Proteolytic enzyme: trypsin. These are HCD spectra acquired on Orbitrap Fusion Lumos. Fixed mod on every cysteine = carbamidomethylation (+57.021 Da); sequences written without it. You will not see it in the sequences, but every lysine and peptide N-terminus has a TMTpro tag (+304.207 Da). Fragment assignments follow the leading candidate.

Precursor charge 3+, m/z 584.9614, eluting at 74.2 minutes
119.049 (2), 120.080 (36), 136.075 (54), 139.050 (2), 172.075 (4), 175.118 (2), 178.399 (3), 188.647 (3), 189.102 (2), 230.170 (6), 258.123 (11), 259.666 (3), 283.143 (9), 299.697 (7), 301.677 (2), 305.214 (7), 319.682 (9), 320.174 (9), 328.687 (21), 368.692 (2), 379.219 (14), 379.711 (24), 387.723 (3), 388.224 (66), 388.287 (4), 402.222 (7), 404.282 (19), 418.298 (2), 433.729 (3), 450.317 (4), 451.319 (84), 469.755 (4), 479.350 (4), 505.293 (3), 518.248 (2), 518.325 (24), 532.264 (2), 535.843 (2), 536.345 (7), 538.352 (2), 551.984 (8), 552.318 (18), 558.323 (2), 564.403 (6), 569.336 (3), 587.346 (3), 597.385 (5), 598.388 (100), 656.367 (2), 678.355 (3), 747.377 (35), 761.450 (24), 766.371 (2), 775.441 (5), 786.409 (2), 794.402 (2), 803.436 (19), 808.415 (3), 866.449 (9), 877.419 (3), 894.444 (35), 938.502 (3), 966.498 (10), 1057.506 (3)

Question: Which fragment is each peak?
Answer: y1 (451.319), y2 (598.388), y2++ (299.697), y3 (761.450), b1 (404.282), b2 (518.325), b3 (678.355), b4-H3PO4 (747.377), b5-H3PO4 (894.444), b6-H3PO4 (1057.506), immonium F (120.080), immonium Y (136.075), tag ion (305.214)

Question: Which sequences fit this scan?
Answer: VNCS(ph)FYFK [0.99]

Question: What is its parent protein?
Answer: Splicing factor U2AF 35 kDa subunit (U2AF1, Q01081), residues 16 to 23; number of other genes with the same peptide: 1.

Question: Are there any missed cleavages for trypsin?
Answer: Zero.